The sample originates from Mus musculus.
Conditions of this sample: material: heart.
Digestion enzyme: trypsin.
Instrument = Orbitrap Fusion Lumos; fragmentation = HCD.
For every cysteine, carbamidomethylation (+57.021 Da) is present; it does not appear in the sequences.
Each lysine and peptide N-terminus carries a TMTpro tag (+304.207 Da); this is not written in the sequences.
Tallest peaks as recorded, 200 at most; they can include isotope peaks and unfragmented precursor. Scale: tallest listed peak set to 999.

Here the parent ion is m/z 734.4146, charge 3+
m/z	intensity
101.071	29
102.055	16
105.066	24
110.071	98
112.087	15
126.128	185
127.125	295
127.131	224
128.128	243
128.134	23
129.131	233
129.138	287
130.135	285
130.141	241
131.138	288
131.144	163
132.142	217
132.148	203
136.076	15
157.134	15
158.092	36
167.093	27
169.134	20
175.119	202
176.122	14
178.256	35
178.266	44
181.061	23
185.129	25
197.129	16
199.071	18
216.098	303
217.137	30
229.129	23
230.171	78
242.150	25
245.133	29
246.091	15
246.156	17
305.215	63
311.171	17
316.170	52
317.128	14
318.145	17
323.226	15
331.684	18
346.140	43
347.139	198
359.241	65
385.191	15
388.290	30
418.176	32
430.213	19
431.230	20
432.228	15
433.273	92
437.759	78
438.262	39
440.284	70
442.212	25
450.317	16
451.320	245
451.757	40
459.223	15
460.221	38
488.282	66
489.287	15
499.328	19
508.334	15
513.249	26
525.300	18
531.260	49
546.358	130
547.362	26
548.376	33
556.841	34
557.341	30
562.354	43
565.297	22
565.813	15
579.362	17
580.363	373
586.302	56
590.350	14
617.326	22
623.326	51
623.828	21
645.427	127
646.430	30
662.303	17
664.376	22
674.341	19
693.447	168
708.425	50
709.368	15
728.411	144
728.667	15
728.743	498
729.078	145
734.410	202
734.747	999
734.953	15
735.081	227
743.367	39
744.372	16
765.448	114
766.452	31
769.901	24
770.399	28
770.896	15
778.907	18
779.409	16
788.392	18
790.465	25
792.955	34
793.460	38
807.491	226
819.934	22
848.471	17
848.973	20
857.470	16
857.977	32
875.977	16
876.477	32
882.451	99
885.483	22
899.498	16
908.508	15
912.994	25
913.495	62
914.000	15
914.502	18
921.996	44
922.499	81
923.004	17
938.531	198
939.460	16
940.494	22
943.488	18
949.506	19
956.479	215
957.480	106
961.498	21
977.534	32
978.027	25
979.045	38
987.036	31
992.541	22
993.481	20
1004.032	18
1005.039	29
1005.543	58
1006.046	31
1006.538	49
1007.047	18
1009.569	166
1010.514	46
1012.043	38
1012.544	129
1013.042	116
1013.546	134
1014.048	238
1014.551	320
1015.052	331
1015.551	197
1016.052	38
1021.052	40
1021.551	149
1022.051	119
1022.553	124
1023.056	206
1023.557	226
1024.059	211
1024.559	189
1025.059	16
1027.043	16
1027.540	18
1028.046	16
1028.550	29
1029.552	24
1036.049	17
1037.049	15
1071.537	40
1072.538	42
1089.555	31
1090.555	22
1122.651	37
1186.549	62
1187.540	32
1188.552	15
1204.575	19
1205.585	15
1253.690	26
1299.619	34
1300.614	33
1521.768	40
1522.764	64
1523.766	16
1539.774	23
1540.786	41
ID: unassigned
Observed mass: 2200.222 Da